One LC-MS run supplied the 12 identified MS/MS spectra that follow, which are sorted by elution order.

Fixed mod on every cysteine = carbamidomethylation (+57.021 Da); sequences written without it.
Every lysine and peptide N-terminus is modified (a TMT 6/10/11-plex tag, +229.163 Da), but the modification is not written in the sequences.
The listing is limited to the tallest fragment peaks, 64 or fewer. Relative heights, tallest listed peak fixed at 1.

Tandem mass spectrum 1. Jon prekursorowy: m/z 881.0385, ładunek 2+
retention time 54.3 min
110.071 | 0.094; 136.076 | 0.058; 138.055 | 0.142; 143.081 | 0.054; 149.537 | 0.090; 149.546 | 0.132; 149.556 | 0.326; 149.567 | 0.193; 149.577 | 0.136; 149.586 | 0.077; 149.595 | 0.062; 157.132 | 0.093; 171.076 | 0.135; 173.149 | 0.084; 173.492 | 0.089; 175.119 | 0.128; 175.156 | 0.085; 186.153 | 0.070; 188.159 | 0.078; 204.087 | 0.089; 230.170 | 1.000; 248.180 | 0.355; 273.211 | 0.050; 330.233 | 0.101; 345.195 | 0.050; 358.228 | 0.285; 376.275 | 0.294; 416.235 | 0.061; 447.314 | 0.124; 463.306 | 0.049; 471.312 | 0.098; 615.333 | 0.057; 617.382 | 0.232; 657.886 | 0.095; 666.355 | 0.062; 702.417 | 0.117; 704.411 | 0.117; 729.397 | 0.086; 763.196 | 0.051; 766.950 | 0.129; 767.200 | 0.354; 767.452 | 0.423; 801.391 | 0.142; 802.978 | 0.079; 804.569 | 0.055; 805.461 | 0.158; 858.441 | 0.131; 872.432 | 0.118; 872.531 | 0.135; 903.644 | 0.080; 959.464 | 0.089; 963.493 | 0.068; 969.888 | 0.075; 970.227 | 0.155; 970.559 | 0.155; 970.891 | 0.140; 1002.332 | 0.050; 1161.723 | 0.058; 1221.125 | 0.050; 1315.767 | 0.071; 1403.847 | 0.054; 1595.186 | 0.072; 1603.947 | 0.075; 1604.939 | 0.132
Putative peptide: QLEEEVKAK
Probability correct: 99%
Competing matches: none
Modifications: only the fixed ones
Share of listed intensity explained: 30%
Observed mass: 1760.062 Da
Assigned peaks:
230.170  cleaved tag
376.275  y1
358.228  b1
872.531  p-NH3++
858.441  b5
447.314  y2
330.233  a1
471.312  b2
657.886  b7++
729.397  b4
903.644  y4
1161.723  y6
804.569  y3
1403.847  y8

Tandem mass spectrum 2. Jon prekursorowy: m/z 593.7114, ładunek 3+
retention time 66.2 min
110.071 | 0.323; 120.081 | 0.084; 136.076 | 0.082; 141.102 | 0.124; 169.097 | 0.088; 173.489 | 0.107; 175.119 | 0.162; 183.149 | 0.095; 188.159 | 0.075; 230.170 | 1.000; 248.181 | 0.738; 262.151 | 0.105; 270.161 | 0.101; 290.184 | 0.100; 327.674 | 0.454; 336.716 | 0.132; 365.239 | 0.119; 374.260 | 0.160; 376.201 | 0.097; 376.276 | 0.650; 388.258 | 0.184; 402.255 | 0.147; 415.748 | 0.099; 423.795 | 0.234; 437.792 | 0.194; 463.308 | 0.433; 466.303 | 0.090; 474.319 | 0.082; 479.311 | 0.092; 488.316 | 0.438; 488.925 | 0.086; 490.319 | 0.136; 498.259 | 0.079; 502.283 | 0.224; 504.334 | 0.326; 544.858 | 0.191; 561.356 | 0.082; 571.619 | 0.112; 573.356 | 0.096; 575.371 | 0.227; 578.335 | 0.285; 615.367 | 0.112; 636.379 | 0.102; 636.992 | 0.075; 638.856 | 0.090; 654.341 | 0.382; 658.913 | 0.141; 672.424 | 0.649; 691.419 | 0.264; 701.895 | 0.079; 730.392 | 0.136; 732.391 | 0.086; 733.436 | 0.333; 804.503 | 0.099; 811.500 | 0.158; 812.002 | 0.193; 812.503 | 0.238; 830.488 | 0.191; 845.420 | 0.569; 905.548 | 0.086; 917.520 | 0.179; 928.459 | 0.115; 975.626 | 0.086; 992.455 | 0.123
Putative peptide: KSTVTIIDSK
Probability correct: 99%
Competing matches: none
Modifications: only the fixed ones
Share of listed intensity explained: 32%
Observed mass: 1778.112 Da
Assigned peaks:
230.170  cleaved tag
376.276  y1
488.316  b5++
463.308  y2
578.335  y3
691.419  y4
437.792  b4++
544.858  b6++
388.258  b3++
658.913  b8++
804.503  y5
479.311  b5-H2O++
975.626  b5
905.548  y6

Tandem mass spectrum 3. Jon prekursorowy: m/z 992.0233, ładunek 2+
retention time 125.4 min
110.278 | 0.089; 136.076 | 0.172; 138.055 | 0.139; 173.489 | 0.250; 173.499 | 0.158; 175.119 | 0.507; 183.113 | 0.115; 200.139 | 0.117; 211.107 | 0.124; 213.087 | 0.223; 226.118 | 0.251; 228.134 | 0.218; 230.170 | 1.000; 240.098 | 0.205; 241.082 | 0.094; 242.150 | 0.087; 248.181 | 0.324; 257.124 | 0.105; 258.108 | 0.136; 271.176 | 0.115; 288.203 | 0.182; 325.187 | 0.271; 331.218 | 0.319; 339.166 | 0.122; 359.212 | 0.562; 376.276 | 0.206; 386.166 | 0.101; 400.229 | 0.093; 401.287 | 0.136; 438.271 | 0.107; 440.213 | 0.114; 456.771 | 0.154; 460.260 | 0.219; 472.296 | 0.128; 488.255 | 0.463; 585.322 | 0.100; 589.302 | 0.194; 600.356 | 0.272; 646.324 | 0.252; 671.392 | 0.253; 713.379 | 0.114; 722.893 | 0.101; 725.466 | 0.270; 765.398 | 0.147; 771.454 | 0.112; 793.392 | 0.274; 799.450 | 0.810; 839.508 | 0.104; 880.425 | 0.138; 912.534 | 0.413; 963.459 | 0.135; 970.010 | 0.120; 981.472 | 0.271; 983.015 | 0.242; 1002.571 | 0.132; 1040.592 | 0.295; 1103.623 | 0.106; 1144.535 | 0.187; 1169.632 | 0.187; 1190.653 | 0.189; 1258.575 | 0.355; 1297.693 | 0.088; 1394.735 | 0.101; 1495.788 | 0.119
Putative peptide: EETGFSTYNPQVIIR
Probability correct: 99%
Competing matches: none
Modifications: only the fixed ones
Share of listed intensity explained: 57%
Observed mass: 1982.032 Da
Assigned peaks:
230.170  cleaved tag
359.212  b1
175.119  y1
488.255  b2
1258.575  b9
331.218  a1
793.392  b5
325.187  internal PQV
981.472  b7
725.466  y6
646.324  b4
226.118  internal PQ
983.015  p-H2O++
460.260  a2
228.134  internal QV
589.302  b3
1190.653  y10
1144.535  b8
288.203  y2
136.076  immonium Y
765.398  a5
880.425  b6
401.287  y3
963.459  b7-H2O
1002.571  y8
1495.788  y13
200.139  internal QV-CO
271.176  y2-NH3
438.271  internal PQVI
1103.623  y9
839.508  y7
1394.735  y12

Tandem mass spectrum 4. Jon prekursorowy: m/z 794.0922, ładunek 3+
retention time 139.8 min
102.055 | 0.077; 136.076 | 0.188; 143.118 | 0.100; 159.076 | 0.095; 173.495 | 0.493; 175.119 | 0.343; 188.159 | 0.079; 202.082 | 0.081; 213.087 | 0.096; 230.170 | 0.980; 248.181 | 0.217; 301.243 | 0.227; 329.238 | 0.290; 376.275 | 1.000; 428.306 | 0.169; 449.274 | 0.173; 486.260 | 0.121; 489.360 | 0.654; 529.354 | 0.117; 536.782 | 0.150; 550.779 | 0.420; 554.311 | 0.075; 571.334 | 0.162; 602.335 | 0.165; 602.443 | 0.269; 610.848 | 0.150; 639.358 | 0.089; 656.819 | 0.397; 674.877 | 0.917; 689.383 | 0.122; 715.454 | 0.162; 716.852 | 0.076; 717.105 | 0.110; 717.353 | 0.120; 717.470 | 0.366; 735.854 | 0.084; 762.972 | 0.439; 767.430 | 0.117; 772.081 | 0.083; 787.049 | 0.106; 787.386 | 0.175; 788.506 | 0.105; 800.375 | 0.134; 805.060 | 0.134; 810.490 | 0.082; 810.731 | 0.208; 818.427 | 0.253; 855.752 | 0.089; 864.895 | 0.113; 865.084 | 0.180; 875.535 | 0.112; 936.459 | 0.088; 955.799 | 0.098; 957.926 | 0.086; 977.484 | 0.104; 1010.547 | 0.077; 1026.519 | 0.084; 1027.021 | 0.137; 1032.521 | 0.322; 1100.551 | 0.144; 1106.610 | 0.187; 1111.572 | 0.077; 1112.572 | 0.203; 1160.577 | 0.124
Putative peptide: VVTCEVDAGPPELGRPLWR
Probability correct: 99%
Competing matches: none
Modifications: only the fixed ones
Share of listed intensity explained: 40%
Observed mass: 2379.255 Da
Assigned peaks:
230.170  cleaved tag
674.877  y12++
175.119  y1
1032.521  b7
329.238  b1
818.427  b5
301.243  a1
1106.610  y9-NH3
449.274  y7++
428.306  b2
602.335  y10-NH3++
571.334  y4
610.848  y10++
1027.021  y18++ isotope
1160.577  b9
689.383  b4
767.430  y6-NH3
529.354  b3
639.358  y11++
1026.519  y18++
1010.547  b17++
102.055  immonium E
554.311  y4-NH3

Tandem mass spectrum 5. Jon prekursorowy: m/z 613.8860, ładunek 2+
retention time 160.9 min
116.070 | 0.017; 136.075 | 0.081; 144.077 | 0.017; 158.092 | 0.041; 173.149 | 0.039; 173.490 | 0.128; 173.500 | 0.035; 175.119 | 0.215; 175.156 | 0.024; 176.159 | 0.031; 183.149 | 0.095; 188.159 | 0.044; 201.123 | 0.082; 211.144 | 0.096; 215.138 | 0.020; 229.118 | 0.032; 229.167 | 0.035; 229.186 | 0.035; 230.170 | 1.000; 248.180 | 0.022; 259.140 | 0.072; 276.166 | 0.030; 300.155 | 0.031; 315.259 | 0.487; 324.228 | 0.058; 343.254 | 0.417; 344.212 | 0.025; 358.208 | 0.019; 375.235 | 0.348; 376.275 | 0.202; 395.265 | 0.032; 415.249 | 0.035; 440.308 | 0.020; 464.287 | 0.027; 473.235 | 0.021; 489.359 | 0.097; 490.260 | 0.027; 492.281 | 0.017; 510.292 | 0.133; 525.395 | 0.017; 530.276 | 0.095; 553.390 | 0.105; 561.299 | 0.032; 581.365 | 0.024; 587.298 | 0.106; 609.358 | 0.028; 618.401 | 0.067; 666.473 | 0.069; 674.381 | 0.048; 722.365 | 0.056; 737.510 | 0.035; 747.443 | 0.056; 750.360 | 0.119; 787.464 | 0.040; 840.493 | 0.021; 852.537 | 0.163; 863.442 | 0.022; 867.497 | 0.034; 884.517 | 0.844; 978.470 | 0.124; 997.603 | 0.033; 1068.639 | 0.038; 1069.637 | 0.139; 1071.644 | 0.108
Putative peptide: IPLLADVTR
Probability correct: 99%
Competing matches: none
Modifications: only the fixed ones
Share of listed intensity explained: 70%
Observed mass: 1225.757 Da
Assigned peaks:
230.170  cleaved tag
884.517  y8
315.259  a1
343.254  b1
375.235  y3
175.119  y1
852.537  b6
510.292  internal PLLAD
553.390  b3
211.144  internal PL
183.149  internal PL-CO
201.123  internal VT
259.140  y2-NH3
666.473  b4
324.228  internal PLL
674.381  y6
158.092  y1-NH3
787.464  y7
737.510  b5
867.497  y8-NH3
561.299  y5
395.265  internal PLLA
300.155  internal LAD
276.166  y2
609.358  internal PLLADV
490.260  y4
473.235  y4-NH3
440.308  b2
358.208  y3-NH3
525.395  a3
Probable second peptide in the scan: NADGYIDLEELK [z=3] - y1 376.275, b2 415.249, y2 489.359, b3 530.276, b4 587.298, y3 618.401, y4 747.443, b5 750.360, b6 863.442, b7 978.470

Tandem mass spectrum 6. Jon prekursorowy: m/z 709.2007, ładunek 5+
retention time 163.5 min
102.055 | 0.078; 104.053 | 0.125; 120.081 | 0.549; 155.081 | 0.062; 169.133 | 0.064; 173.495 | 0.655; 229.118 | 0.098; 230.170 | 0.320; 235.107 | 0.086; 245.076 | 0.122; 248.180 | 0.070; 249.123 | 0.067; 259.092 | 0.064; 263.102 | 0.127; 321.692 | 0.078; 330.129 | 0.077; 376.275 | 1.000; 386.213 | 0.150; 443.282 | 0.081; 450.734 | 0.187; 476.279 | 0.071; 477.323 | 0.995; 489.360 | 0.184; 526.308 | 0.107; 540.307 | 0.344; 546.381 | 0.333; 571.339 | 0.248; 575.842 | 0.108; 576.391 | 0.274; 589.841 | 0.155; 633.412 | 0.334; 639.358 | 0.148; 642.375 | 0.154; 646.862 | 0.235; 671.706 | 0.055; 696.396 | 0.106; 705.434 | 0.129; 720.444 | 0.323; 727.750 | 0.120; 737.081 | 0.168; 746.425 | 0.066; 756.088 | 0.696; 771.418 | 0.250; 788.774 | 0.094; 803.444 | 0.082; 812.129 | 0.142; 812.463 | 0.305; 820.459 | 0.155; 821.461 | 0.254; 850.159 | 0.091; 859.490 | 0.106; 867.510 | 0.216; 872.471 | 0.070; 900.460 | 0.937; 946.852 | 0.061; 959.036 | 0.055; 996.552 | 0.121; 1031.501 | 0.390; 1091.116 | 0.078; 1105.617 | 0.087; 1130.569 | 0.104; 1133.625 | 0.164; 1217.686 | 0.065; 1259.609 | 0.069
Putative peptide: KGFCQVNVVDRPGPPVGPVIFDEVTK
Probability correct: 99%
Competing matches: none
Modifications: only the fixed ones
Share of listed intensity explained: 49%
Observed mass: 3540.967 Da
Assigned peaks:
376.275  y1
477.323  y2
756.088  b17+++
120.081  immonium F
540.307  b5++
230.170  cleaved tag
576.391  y3
821.461  b19+++
646.862  b7++
737.081  b16+++
1133.625  b17++
820.459  y5
589.841  b6++
639.358  b13+++
705.434  y4
263.102  internal FD
245.076  internal DE
696.396  b8++
229.118  internal EV
788.774  y20+++
235.107  internal FD-CO
803.444  b10++
102.055  immonium E
476.279  b4++
155.081  internal PG
671.706  b14+++
Probable second peptide in the scan: NVQAEEMVEFSSGLK [z=3] - b2 443.282, y2 489.360, y3 546.381, b3 571.339, y4 633.412, b4 642.375, y5 720.444, b5 771.418, y6 867.510, b6 900.460, y7 996.552, b7 1031.501, b8 1130.569, b9 1259.609

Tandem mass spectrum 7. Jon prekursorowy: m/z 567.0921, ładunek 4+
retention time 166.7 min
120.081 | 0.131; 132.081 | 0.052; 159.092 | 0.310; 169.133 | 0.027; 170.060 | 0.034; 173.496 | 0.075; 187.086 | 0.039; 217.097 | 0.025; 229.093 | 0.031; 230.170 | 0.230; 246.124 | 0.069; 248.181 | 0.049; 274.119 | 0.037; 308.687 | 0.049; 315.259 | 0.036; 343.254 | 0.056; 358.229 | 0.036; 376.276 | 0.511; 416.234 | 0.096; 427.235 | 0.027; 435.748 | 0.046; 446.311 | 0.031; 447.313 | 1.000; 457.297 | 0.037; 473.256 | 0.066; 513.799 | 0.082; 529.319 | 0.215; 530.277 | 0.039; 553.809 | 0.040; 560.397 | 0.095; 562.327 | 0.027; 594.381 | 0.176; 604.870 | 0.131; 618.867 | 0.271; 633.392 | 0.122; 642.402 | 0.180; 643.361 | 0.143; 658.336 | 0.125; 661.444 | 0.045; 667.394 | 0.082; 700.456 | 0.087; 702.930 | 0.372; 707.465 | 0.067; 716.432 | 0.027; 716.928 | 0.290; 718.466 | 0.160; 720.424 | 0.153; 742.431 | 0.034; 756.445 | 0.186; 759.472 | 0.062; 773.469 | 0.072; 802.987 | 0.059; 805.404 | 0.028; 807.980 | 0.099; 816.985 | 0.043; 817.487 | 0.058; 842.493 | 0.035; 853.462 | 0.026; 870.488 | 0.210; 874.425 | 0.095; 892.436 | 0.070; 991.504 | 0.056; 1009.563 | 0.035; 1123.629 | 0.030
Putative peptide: INADVAGRPLPVISWAK
Probability correct: 99%
Competing matches: none
Modifications: only the fixed ones
Share of listed intensity explained: 58%
Observed mass: 2264.339 Da
Assigned peaks:
447.313  y2
376.276  y1
159.092  immonium W
716.928  b12++
618.867  b10++
230.170  cleaved tag
870.488  b7
720.424  y4
643.361  b4
633.392  y3
807.980  b14-H2O++
513.799  b8++
667.394  b11++
773.469  b13++
246.124  internal SW-CO
817.487  b14++ isotope
343.254  b1
308.687  y3-NH3++
816.985  b14++
553.809  b9-NH3++
274.119  internal SW
457.297  b2
315.259  a1
842.493  a7
1009.563  b8-NH3
742.431  b5
562.327  b9++
853.462  b7-NH3
Probable second peptide in the scan: QDGQFSVLFAK [z=3] - b2 473.256, b3 530.277, y3 594.381, b4 658.336, y4 707.465, b5 805.404, b6 892.436, b7 991.504

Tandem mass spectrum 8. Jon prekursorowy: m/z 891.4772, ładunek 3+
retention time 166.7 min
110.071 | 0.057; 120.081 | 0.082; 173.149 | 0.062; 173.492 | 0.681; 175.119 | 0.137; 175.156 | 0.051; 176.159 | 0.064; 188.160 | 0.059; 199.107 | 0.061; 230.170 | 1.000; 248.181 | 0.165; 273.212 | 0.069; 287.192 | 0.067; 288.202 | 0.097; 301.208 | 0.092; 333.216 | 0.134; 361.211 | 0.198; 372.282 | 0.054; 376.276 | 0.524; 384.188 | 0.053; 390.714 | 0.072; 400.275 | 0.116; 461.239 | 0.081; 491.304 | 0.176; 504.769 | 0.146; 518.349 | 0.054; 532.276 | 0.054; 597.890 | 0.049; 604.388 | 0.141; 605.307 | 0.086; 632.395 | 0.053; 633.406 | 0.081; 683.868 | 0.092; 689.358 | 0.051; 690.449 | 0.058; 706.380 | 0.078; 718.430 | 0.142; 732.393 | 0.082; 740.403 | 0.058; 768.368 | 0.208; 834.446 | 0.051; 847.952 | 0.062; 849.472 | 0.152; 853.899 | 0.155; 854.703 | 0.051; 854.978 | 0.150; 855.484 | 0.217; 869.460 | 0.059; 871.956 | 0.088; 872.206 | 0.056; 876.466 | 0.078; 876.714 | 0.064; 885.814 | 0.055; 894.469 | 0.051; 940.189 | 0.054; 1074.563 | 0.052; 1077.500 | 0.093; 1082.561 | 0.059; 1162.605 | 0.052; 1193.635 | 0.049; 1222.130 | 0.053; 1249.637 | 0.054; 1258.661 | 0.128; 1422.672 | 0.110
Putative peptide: AASEYEKEITSLQNSFQLR
Probability correct: 90%
Competing matches: none
Modifications: only the fixed ones
Share of listed intensity explained: 24%
Observed mass: 2671.410 Da
Assigned peaks:
230.170  cleaved tag
175.119  y1
288.202  y2
683.868  b8++
301.208  b1
120.081  immonium F
273.212  a1
740.403  b9++
885.814  p-NH3+++
1074.563  y9-H2O
834.446  b11++
1193.635  y10
Probable second peptide in the scan: MPTFPPDYGFPER [z=2] - y5 605.307, b4 706.380, y6 768.368, y9 1077.500, y12 1422.672

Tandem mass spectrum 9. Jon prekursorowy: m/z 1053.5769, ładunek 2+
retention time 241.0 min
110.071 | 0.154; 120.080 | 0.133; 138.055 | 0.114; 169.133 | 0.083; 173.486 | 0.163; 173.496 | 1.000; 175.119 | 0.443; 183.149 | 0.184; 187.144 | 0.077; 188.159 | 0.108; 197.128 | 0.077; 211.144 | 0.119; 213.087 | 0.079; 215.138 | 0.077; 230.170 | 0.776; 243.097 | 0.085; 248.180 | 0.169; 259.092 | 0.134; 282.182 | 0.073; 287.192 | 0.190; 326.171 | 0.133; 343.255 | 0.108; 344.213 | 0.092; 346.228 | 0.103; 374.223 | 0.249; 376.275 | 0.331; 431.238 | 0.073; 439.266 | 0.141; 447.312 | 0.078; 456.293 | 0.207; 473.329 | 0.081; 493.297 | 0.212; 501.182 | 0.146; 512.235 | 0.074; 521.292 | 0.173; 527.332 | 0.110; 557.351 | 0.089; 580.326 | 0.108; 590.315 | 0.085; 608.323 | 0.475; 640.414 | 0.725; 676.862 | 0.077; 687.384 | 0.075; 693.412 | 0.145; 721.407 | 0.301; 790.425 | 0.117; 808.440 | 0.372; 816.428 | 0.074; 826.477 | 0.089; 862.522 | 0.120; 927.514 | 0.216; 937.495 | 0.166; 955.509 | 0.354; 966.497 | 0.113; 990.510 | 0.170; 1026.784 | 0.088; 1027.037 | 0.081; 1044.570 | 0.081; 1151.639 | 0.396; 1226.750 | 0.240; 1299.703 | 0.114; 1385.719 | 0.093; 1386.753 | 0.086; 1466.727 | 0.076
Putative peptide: GSFSLSFPVEADLAPIAR
Probability correct: 99%
Competing matches: none
Modifications: only the fixed ones
Share of listed intensity explained: 62%
Observed mass: 2105.139 Da
Assigned peaks:
230.170  cleaved tag
640.414  y6
608.323  b4
175.119  y1
1151.639  b9
808.440  b6
955.509  b7
721.407  b5
374.223  b2
927.514  a7
493.297  a3
456.293  y4
287.192  b1
183.149  internal PI-CO
521.292  b3
937.495  b7-H2O
693.412  a5
439.266  y4-NH3
326.171  internal PVE
120.080  immonium F
211.144  internal PI
790.425  b6-H2O
527.332  y5
580.326  a4
346.228  a2
826.477  y8
590.315  b4-H2O
169.133  internal PV-CO
1044.570  p-H2O++
197.128  internal PV
1466.727  b12
512.235  internal PVEAD
282.182  internal LAP

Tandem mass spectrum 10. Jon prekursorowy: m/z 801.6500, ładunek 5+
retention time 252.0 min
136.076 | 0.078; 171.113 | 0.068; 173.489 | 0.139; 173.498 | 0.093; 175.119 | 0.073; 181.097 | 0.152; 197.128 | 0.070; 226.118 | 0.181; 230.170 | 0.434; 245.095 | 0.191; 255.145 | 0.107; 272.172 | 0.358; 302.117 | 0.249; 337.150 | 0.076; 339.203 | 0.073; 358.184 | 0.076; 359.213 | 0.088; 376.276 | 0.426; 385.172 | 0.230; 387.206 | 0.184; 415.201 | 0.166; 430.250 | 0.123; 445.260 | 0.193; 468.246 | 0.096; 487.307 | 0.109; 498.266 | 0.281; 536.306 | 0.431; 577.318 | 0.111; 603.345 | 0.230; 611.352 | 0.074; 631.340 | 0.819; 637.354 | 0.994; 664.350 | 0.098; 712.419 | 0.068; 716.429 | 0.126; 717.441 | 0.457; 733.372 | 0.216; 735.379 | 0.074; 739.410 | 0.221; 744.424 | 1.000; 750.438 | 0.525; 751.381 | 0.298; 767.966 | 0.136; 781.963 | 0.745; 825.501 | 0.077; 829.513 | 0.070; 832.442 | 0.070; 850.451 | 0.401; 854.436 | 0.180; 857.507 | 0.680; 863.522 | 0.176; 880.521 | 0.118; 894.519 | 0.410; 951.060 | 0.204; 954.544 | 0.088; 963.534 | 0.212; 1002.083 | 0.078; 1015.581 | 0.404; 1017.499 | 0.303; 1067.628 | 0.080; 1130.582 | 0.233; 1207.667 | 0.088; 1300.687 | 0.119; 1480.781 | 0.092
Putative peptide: EAFSSVIIKEPQIEPTADLTGITNQLITCK
Probability correct: 99%
Competing matches: none
Modifications: only the fixed ones
Share of listed intensity explained: 53%
Observed mass: 4003.214 Da
Assigned peaks:
637.354  y3
781.963  b10++
750.438  y4
717.441  b9++
230.170  cleaved tag
536.306  y2
376.276  y1
894.519  b12++
1015.581  b14++
850.451  b6
751.381  b5
385.172  internal PTAD
739.410  y11++
733.372  b5-H2O
963.534  b7
951.060  b13++
226.118  internal PQ
863.522  y5
430.250  b2
577.318  b3
487.307  internal KE
664.350  b4
468.246  internal EPQI
1207.667  b18++
359.213  b1
339.203  internal PQI
832.442  b6-H2O
712.419  internal KEPQ
171.113  internal GI
Probable second peptide in the scan: SAGWIIPM[Oxidation]GLLYDQLPEPR [z=3] - y1 175.119, y2 272.172, b3 445.260, y4 498.266, y5 611.352, b4 631.340, b5 744.424, y7 854.436, b6 857.507, y8 1017.499, y9 1130.582, y11 1300.687

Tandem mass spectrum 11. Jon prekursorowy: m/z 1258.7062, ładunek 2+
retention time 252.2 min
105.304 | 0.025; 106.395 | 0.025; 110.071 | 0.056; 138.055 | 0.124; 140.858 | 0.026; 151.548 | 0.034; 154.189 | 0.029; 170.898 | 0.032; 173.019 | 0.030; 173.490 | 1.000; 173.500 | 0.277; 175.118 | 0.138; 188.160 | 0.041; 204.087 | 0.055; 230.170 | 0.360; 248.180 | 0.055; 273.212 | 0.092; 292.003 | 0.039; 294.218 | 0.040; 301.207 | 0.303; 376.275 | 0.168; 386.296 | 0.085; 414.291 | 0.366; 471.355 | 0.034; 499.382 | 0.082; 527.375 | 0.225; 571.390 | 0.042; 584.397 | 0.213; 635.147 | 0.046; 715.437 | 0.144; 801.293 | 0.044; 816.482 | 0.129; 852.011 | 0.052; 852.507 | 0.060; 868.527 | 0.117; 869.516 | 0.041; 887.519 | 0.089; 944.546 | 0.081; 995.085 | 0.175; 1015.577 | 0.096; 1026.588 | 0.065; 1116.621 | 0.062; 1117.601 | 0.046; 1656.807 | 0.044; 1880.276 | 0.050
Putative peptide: ALIGMTAGATGAFVGTPAEVALIR
Probability correct: 99%
Competing matches: none
Modifications: only the fixed ones
Share of listed intensity explained: 51%
Observed mass: 2515.398 Da
Assigned peaks:
414.291  b2
230.170  cleaved tag
301.207  b1
527.375  b3
584.397  b4
715.437  b5
175.118  y1
816.482  b6
868.527  y8
1015.577  b9
273.212  a1
887.519  b7
386.296  a2
499.382  a3
944.546  b8
1026.588  y10
1116.621  b10
571.390  y5
869.516  b7-H2O

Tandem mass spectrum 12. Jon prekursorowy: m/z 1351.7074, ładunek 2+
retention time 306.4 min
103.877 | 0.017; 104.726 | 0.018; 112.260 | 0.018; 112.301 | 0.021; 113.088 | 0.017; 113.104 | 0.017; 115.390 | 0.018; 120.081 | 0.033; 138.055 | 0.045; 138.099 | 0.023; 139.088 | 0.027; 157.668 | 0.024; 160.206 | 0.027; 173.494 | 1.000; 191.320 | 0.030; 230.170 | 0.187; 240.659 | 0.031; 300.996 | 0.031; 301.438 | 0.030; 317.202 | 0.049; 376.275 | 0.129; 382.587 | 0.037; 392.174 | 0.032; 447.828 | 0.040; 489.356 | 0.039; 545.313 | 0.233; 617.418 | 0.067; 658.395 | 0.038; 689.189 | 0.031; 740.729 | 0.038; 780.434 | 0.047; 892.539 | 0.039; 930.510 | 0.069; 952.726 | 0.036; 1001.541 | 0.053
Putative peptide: SLDLSGQAFDEAFAEFQQLK
Probability correct: 90%
Competing matches: none
Modifications: only the fixed ones
Share of listed intensity explained: 36%
Observed mass: 2701.400 Da
Assigned peaks:
545.313  b3
230.170  cleaved tag
376.275  y1
930.510  b7
617.418  y3
1001.541  b8
317.202  b1
489.356  y2
892.539  y5
658.395  b4
120.081  immonium F

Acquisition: The sample material stems from Sus scrofa domesticus. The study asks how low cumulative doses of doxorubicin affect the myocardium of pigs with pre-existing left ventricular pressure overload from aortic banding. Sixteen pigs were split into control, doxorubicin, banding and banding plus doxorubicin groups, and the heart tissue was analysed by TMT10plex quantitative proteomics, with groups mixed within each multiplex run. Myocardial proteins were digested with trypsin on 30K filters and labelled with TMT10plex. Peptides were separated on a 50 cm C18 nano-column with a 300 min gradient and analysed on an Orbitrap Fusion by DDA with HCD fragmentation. Conditions of this sample: strain: Large White; material: myocardial tissue. The protein sample was treated with trypsin for digestion. How were the spectra acquired? On Orbitrap Fusion, using HCD.